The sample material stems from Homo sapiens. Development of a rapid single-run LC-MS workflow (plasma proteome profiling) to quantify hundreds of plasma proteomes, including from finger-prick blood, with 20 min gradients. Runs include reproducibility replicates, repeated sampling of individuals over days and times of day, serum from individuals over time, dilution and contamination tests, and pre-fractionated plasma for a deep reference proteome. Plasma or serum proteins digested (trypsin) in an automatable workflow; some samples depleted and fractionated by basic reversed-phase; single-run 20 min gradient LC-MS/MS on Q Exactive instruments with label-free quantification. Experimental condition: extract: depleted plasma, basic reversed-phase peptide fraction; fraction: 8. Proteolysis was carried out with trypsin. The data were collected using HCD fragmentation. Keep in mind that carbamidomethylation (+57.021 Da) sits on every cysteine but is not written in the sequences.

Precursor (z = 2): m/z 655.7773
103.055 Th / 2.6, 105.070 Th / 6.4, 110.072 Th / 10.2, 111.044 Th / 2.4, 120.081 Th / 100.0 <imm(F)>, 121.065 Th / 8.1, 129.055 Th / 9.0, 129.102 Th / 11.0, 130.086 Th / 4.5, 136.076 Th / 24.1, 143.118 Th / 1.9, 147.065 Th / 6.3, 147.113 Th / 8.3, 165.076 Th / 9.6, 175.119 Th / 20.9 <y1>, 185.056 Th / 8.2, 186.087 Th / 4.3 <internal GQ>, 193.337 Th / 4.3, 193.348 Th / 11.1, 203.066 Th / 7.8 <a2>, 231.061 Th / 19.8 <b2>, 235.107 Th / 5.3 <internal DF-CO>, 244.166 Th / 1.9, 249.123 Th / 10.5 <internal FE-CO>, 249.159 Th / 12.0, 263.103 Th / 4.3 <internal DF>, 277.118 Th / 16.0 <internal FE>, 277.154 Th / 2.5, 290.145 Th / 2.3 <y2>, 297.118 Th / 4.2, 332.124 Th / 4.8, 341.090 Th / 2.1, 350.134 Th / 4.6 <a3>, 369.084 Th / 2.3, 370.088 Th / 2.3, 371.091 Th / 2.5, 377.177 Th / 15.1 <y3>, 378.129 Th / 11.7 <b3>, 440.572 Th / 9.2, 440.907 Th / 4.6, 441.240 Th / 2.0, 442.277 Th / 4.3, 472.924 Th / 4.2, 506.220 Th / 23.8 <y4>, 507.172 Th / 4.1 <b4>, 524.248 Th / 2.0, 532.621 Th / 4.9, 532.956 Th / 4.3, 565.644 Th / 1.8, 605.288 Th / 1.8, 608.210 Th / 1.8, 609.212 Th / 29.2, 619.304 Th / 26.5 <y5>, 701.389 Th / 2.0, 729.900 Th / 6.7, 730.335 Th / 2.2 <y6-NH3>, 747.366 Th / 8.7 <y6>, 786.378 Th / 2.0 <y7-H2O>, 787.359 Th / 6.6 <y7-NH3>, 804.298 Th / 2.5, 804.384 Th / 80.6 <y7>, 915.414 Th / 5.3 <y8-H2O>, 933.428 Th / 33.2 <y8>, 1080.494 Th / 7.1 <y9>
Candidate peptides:
- DDFEGQLESDR (confidence 99%)
Formula: C53H79N15O24
Matched intensity: 63%
Protein's organism: Homo sapiens
Order not fixed by the main ion series: none